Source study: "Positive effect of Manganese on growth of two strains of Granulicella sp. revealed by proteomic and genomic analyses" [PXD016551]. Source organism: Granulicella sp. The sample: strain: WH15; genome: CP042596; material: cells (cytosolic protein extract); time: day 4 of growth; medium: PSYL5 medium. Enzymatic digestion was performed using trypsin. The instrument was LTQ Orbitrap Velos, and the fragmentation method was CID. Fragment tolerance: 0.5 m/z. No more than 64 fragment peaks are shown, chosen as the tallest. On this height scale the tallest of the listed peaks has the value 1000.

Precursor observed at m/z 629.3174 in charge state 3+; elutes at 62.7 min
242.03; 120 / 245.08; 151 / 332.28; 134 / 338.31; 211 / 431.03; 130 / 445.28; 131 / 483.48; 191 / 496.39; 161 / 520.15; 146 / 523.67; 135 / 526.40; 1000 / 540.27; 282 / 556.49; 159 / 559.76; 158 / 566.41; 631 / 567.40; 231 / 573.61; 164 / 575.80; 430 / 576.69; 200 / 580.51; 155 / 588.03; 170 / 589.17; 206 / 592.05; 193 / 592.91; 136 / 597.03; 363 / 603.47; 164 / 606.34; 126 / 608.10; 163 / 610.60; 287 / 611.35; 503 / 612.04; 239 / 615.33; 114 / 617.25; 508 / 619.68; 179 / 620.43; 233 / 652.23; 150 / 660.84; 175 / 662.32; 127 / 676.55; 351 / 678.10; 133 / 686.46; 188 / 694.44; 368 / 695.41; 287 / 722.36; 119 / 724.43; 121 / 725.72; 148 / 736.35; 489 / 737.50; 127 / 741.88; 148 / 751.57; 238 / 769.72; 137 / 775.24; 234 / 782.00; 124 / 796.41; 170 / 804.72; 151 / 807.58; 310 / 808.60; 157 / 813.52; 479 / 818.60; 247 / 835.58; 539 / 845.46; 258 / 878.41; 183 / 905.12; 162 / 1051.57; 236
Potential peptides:
1. ALQM[Oxidation]YLVN[Deamidated]EIQEVYR, probability 80%
Explained peaks:
338.31	y2
566.41	y4
694.44	y5
807.58	y6
1051.57	y8
526.40	y8++
575.80	y9++
736.35	b6
835.58	b7
540.27	b9++
597.03	b10++
660.84	b11++
725.72	b12++
775.24	b13++
606.34	b5-NH3
588.03	b10-H2O++
567.40	y4 M+1
737.50	b6 M+1
808.60	y6 M+1